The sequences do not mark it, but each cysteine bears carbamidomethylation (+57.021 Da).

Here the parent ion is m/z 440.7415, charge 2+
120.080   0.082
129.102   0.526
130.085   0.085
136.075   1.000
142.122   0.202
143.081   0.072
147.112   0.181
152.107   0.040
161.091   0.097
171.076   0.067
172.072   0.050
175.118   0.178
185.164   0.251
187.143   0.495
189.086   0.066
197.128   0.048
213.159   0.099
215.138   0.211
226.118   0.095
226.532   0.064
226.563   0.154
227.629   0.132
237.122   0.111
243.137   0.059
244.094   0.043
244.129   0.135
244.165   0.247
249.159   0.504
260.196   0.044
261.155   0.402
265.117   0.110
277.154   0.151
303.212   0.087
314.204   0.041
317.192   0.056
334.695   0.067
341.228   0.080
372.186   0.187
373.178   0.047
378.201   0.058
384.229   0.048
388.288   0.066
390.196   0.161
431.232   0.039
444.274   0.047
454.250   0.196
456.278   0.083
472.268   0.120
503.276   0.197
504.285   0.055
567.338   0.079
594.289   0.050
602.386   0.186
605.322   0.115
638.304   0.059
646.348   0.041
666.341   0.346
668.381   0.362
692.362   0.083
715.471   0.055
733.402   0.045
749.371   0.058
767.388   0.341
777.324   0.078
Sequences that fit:
1. ITYLENK (confidence 99%)
Chemical formula: C40H65N9O13
Theoretical neutral mass: 879.4702 Da
Explained intensity: 57%
Protein match: Periplasmic protein (DUF2233) (Ferpe_0083, H9U9Q2)
Protein positions: 193-199
Organism: Fervidobacterium pennivorans
Observed mass: 879.468 Da
Stretches of unproven order: none
Marked peaks:
120.080   0.082 none
129.102   0.526 y1-H2O
130.085   0.085 y1-NH3
136.075   1.000 Y immonium
142.122   0.202 none
143.081   0.072 none
147.112   0.181 y1
152.107   0.040 none
161.091   0.097 none
171.076   0.067 none
172.072   0.050 none
175.118   0.178 none
185.164   0.251 none
187.143   0.495 a2
189.086   0.066 none
197.128   0.048 b2-H2O
213.159   0.099 none
215.138   0.211 b2
226.118   0.095 none
226.532   0.064 none
226.563   0.154 none
227.629   0.132 none
237.122   0.111 internal TY-CO
243.137   0.059 y4-H2O 2+
244.094   0.043 internal EN
244.129   0.135 y2-NH3
244.165   0.247 none
249.159   0.504 internal YL-CO
260.196   0.044 none
261.155   0.402 y2
265.117   0.110 internal TY
277.154   0.151 internal YL
303.212   0.087 none
314.204   0.041 none
317.192   0.056 none
334.695   0.067 none
341.228   0.080 none
372.186   0.187 y3-H2O
373.178   0.047 none
378.201   0.058 b3
384.229   0.048 none
388.288   0.066 none
390.196   0.161 y3
431.232   0.039 none
444.274   0.047 none
454.250   0.196 none
456.278   0.083 none
472.268   0.120 none
503.276   0.197 y4
504.285   0.055 none
567.338   0.079 none
594.289   0.050 none
602.386   0.186 none
605.322   0.115 none
638.304   0.059 none
646.348   0.041 none
666.341   0.346 y5
668.381   0.362 none
692.362   0.083 none
715.471   0.055 none
733.402   0.045 none
749.371   0.058 y6-H2O
767.388   0.341 y6
777.324   0.078 none

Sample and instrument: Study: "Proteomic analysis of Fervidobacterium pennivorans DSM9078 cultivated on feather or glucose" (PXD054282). Origin (species): Fervidobacterium pennivorans DSM 9078. Recorded for this sample: strain: DSM 9078; genome: CP003260. Proteins were proteolysed with trypsin. What were the spectra measured on? Orbitrap Exploris 480.